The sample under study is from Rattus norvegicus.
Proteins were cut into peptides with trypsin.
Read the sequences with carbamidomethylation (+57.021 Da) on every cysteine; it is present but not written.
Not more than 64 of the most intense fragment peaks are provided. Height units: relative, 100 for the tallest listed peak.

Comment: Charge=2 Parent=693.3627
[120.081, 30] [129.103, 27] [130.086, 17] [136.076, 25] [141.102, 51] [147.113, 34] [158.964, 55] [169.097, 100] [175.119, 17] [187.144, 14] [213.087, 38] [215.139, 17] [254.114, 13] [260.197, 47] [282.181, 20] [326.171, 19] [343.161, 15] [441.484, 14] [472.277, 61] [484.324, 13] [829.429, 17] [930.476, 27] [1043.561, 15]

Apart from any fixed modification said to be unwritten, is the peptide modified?
Yes - deamidation on N9.

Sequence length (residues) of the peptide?
It contains 13 residues.

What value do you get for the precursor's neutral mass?
It comes to 1384.711 Da, via (m/z − 1.00728) × 2.

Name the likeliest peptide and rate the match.
SSPAITLEN[Deamidated]PDIK [probable, 95%]

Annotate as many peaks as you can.
y1-H2O at 129.103; y1-NH3 at 130.086; y1 at 147.113; b3-H2O at 254.114; y2 at 260.197; int PAI at 282.181; int PDI at 326.171; b4 at 343.161; y4 at 472.277; y7 at 829.429; y8 at 930.476; y9 at 1043.561